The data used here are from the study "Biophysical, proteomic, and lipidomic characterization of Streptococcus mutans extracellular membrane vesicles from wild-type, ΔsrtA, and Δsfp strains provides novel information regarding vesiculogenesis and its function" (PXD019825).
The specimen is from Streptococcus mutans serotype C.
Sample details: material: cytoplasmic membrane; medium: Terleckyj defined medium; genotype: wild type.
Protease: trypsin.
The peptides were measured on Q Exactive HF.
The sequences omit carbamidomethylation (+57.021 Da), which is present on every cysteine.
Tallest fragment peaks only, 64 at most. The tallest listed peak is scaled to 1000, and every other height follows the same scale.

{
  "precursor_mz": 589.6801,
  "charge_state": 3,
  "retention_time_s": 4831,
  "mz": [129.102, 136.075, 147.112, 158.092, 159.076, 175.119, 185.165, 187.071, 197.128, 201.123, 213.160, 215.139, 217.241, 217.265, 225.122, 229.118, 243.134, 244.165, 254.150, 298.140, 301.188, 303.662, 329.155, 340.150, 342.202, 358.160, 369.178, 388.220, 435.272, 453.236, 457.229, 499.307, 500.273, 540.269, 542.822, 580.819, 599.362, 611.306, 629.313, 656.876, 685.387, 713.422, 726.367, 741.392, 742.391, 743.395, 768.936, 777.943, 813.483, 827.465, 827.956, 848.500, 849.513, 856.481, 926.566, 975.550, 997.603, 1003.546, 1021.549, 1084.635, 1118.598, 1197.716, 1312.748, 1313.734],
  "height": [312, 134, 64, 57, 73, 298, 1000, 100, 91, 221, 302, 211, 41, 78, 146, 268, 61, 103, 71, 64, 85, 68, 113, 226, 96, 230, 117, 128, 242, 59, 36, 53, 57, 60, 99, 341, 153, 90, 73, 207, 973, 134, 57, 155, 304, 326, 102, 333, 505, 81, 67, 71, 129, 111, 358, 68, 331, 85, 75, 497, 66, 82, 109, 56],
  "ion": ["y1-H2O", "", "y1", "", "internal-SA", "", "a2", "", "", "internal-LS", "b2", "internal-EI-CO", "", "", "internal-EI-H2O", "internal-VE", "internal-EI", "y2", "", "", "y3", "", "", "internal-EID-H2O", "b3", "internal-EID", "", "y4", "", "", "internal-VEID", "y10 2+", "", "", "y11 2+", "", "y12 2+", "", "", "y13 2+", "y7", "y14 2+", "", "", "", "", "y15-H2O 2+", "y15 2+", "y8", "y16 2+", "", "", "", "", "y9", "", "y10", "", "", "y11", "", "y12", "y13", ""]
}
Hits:
1) IVEIDLSAIKPSISGPK: 99%
Mods: none
Formula: C80H139N19O25
Monoisotopic mass: 1766.0190 Da
Precursor error: -0.3 ppm
Matched intensity: 67%
Cleavages seen: 14 of 16
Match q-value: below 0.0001
Source protein: Aconitate hydratase A (acn, Q59938)
Residues: 353-369
Observed mass: 1766.018 Da
Residues the ladder does not order: P11-I13